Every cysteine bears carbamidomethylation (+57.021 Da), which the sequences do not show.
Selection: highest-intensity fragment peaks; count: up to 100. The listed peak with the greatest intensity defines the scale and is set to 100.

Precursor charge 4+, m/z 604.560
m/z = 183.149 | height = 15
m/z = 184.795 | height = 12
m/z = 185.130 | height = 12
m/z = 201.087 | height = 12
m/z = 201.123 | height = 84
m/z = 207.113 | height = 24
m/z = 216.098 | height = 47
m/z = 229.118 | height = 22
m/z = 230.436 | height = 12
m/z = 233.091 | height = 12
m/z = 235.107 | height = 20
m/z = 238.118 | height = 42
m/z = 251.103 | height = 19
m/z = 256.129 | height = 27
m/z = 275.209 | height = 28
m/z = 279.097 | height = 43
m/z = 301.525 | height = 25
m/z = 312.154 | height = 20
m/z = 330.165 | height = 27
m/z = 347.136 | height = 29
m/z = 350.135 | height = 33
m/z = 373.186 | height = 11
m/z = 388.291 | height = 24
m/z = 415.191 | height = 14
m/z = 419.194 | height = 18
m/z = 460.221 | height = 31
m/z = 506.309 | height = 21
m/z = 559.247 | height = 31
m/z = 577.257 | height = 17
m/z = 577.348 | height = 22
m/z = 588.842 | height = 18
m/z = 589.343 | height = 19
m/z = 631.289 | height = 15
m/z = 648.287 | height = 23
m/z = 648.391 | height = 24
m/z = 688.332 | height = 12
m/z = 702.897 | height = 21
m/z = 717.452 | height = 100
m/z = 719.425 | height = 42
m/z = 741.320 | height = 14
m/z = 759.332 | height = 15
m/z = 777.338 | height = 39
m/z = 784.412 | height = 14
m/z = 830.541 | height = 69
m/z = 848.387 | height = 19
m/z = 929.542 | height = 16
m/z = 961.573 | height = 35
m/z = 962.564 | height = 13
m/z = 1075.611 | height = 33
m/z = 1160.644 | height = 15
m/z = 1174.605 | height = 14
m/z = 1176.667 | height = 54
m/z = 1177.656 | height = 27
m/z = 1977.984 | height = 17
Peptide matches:
  APGTYSAEAYDITNMIISEIKK - 98%
PTMs: none
Elemental formula: C107H171N25O36S
Matched intensity: 55%
Bond coverage: 12 of 21
Residues the ladder does not order: A1-S6, D11-I12, I17-E19
Peak annotations:
717.452  y6
830.541  y7
1176.667  y10
238.118  PGT-H2O internal
777.338  b8
961.573  y8
1075.611  y9
350.135  AYD internal
460.221  ITNM internal
559.247  b6-H2O
347.136  TNM internal
275.209  y2
330.165  DIT internal
256.129  PGT internal
388.291  y3
648.287  b7
702.897  y12(2+)
312.154  DIT-H2O internal
589.343  y10(2+) M+1
848.387  b9
588.842  y10(2+)
419.194  PGTY internal
577.257  b6
759.332  b8-H2O
784.412  y13(2+)

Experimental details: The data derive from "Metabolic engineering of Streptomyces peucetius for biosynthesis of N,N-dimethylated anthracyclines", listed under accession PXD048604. The sample analysed here came from Streptomyces peucetius subsp. caesius. Digestion of the proteins employed trypsin. Precursors were fragmented using HCD; instrument: Q Exactive HF.